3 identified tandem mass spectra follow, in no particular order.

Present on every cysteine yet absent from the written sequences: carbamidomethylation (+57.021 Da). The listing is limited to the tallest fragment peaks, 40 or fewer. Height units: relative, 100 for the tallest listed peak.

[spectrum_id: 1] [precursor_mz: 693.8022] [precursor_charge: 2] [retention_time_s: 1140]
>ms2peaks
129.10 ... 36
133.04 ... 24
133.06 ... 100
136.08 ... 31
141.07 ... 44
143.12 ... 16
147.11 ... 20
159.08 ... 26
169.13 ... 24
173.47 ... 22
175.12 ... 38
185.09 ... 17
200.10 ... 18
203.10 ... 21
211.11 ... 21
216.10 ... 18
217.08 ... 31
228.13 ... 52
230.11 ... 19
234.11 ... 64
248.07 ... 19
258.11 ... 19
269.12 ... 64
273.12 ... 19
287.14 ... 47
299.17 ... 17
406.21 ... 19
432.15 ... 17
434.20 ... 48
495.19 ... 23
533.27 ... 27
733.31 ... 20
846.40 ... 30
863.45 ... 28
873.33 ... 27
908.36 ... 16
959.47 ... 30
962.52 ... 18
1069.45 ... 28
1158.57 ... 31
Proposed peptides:
1. GTQFVSNASCTTN [confident]
Modified residues: only the fixed ones
Calculated mass: 1385.5881 Da
Precursor mass error: +1.2 ppm
Share of listed intensity explained: 53%
Backbone bonds with an ion: 7 of 12
Neutral mass: 1385.590 Da
Order not shown by the fragments: G1-T2, S6-S9, C10-T11
Fragment annotation: immonium C(cam) at 133.04, y1 at 133.06, b2-H2O at 141.07, b2 at 159.08, int(TT-H2O) at 185.09, int(TT) at 203.10, y2-H2O at 216.10, y2-NH3 at 217.08, int(TQ) at 230.11, y2 at 234.11, int(SC) at 248.07, b3-H2O at 269.12, int(SNA) at 273.12, b3 at 287.14, a4 at 406.21, b4 at 434.20, y4 at 495.19, b5 at 533.27

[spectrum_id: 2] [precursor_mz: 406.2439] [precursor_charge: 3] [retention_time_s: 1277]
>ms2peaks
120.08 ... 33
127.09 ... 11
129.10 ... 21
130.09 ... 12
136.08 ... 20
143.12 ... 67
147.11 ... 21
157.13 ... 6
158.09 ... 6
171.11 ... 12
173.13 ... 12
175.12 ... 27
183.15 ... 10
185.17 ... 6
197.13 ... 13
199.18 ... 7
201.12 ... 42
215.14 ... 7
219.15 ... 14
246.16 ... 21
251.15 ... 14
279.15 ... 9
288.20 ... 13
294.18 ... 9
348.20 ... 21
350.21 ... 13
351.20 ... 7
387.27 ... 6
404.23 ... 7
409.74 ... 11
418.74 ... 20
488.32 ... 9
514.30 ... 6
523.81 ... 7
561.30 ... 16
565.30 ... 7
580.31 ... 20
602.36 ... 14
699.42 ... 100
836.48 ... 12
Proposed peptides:
1. AVPLHPNTVLR [confident]
Modified residues: none
Calculated mass: 1215.7088 Da
Precursor mass error: +0.9 ppm
Share of listed intensity explained: 61%
Backbone bonds with an ion: 8 of 10
Neutral mass: 1215.710 Da
Order not shown by the fragments: A1-V2, P3-L4
Fragment annotation: a2 at 143.12, y1-NH3 at 158.09, b2 at 171.11, int(TV-CO) at 173.13, y1 at 175.12, int(VP) at 197.13, int(TV) at 201.12, int(LH) at 251.15, y2 at 288.20, int(PLH) at 348.20, y6^2 at 350.21, y3 at 387.27, y7-H2O^2 at 409.74, y7^2 at 418.74, y4 at 488.32, y9^2 at 523.81, y5 at 602.36, y6 at 699.42, y7 at 836.48

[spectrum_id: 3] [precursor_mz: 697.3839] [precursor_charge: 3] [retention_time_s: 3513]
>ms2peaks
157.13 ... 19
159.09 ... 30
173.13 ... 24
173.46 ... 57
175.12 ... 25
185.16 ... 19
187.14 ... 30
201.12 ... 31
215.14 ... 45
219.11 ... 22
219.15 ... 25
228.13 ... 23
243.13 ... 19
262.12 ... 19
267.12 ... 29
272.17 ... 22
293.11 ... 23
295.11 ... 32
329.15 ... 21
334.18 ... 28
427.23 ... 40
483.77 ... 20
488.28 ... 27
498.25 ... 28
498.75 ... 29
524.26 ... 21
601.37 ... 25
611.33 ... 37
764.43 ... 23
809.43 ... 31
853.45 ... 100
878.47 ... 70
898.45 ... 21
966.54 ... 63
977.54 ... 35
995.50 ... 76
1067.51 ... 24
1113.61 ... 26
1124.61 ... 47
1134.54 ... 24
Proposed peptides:
1. LRPETAQGIFVNYLNVQK [fairly confident]
Modified residues: none
Calculated mass: 2089.1320 Da
Precursor mass error: -1.0 ppm
Share of listed intensity explained: 38%
Backbone bonds with an ion: 7 of 17
Neutral mass: 2089.130 Da
Order not shown by the fragments: L1-G8, N15-K18
Fragment annotation: b3-H2O^2 at 175.12, b8^2 at 427.23, b9^2 at 483.77, y4 at 488.28, y5 at 601.37, y6 at 764.43, b8 at 853.45, y7 at 878.47, b9 at 966.54, y8 at 977.54, b10 at 1113.61, y9 at 1124.61

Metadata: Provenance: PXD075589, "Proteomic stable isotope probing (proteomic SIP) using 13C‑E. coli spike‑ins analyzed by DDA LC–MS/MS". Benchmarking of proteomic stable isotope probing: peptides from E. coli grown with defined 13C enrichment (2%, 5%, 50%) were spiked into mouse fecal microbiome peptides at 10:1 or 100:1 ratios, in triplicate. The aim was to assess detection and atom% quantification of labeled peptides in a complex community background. Sample details: organism: mouse gut microbiome with Escherichia coli spike-in; material: feces peptides spiked with E. coli peptides; treatment: 13C-labeled E. coli peptide spike-in; dose: 2 atom% 13C. Proteolysis: trypsin. The mass spectrometer used was Orbitrap Fusion, with HCD as the fragmentation method.